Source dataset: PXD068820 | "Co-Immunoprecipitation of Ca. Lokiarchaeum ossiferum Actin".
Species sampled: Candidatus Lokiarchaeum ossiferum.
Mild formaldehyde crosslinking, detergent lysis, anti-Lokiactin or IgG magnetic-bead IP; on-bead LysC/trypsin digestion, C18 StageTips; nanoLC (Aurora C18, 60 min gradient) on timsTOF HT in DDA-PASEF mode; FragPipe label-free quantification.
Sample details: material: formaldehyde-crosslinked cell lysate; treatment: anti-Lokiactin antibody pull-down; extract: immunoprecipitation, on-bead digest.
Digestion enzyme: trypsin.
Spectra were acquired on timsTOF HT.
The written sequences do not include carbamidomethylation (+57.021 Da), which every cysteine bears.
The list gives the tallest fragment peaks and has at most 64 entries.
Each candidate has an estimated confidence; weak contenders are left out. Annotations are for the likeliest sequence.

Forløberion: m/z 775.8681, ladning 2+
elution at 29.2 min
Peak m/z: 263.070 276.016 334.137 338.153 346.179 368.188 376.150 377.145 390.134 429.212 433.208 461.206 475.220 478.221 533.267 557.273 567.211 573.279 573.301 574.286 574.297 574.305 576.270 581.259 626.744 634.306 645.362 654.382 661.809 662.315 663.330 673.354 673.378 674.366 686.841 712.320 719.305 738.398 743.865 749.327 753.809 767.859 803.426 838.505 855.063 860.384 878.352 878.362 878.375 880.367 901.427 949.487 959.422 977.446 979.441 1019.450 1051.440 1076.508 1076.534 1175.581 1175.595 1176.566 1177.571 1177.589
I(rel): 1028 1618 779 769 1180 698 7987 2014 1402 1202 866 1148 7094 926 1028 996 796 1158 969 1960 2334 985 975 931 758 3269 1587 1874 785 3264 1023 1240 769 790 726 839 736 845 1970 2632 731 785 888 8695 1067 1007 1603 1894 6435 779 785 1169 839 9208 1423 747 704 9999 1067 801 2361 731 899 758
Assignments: 533.267 is y_4, 634.306 is y_5 +T, 749.327 is y_6 +D, 878.375 is y_7 +E, 977.446 is y_8 +V, 1076.508 is y_9 +V, 1175.581 is y_10 +V, 661.809 is y_11(2+) +M[+15.9949], 376.150 is b_3 +IDM[+15.9949], 475.220 is b_4 +V, 574.286 is b_5 +V, 673.354 is b_6 +V, 959.422 is y_8-18, 738.398 is b_7-64, 645.362 is a_6, 743.865 is p-64(2+), 263.070 is internal DM[+15.9949], 346.179 is internal M[+15.9949]VV, 461.206 is internal DM[+15.9949]VV
Likeliest peptide: IDM[+15.9949]VVVEDTEEQK (99%)
Modified residues: oxidation on M3
Formula: C64H107N15O27S
Calculated mass: 1549.7182 Da
Share of listed intensity explained: 51%
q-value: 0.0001
Protein: 30S ribosomal protein S7 (NEF87_001569, A0ABY6HS41)
Location: 30-42
Neutral mass: 1549.722 Da
Stretches of unproven order: I1-D2, E10-K13